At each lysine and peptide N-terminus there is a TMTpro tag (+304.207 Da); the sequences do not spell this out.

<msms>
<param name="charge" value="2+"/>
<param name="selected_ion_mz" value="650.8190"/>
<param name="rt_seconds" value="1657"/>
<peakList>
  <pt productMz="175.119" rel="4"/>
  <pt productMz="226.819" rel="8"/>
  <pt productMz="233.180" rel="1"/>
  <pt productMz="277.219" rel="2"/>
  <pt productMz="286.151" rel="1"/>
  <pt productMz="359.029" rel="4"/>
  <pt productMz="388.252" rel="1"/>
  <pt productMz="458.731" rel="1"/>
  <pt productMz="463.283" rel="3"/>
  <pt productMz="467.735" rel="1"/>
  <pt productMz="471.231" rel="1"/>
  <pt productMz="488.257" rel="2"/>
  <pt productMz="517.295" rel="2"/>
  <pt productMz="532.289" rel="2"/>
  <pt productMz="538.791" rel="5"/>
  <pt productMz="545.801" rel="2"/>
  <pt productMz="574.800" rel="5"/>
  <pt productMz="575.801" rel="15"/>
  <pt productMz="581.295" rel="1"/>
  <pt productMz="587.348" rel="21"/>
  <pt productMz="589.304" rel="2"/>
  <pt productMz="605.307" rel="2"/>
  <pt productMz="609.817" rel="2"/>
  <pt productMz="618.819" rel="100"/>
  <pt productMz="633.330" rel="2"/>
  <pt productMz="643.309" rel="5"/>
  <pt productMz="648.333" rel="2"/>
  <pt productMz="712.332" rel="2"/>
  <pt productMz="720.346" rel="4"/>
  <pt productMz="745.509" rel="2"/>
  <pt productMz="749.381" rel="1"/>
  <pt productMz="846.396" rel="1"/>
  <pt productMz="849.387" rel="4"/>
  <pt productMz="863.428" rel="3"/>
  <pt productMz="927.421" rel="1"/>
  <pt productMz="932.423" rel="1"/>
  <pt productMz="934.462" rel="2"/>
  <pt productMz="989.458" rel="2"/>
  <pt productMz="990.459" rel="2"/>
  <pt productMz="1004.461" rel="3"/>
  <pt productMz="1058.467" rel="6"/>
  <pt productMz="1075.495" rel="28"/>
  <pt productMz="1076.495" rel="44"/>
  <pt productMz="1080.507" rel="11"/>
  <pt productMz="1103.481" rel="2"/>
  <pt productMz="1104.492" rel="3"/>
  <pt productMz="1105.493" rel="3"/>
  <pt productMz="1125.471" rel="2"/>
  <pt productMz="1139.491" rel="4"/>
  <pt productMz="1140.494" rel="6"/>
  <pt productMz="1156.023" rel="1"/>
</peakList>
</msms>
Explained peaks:
  618.82 parent-CH4SO++
  849.39 y7
  175.12 y1
  720.35 y6
  863.43 b5-CH4SO
  488.26 y4
  934.46 b6-CH4SO
  517.30 b2-CH4SO
  648.33 b3-CH4SO
  589.30 y5
  712.33 b3
  749.38 b4-CH4SO
  927.42 b5
  286.15 y2-NH3
  471.23 y4-NH3
  581.30 b2
Assignment: M[Oxidation]EMTNAQR
Assignment confidence: 0.90
Modifications: oxidation on M1
Matched intensity: 40%
Backbone bonds with an ion: 6 of 7
Measured neutral mass: 1299.623 Da

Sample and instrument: Enzymatic digestion was performed using trypsin. Instrument of acquisition: Orbitrap Fusion Lumos.